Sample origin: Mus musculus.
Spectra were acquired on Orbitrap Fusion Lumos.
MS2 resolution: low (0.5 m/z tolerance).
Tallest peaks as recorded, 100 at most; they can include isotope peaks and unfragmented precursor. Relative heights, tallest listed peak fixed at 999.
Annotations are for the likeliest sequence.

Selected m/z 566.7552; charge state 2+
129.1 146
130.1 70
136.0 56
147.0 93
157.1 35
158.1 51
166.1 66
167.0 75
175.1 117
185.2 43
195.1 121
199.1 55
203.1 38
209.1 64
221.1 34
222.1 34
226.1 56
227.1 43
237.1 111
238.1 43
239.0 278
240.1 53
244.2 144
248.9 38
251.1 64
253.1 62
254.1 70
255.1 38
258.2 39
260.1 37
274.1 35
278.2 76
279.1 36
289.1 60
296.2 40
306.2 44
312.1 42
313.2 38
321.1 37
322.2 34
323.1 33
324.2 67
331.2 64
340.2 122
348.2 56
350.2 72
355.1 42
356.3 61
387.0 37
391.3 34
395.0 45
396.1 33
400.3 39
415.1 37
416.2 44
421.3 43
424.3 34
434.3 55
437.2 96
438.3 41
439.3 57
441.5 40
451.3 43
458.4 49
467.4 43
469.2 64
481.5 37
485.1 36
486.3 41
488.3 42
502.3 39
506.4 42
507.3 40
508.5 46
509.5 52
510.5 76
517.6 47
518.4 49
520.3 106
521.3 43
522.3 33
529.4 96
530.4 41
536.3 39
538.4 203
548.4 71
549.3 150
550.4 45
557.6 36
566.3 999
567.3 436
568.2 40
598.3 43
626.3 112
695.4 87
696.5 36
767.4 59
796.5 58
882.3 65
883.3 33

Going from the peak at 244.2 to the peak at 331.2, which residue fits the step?
The interval measures 87.0 and matches serine (S), residue mass 87.0.

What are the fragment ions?
mz,ion
147.0,y1
244.2,y2
331.2,y3
529.4,y5
239.0,b2
340.2,b3
437.2,b4
129.1,y1-H2O
598.3,y6-H3PO4
695.4,y7-H3PO4
796.5,y8-H3PO4
221.1,b2-H2O
312.1,a3
530.4,y5 13C
696.5,y7-H3PO4 13C

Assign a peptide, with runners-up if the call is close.
THTPS(ph)PTSPK
How sure: 0.95

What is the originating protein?
Adenylyl cyclase-associated protein 2 (Cap2, Q9CYT6), residues 304 to 313.

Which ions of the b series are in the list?
b2, b3 and b4.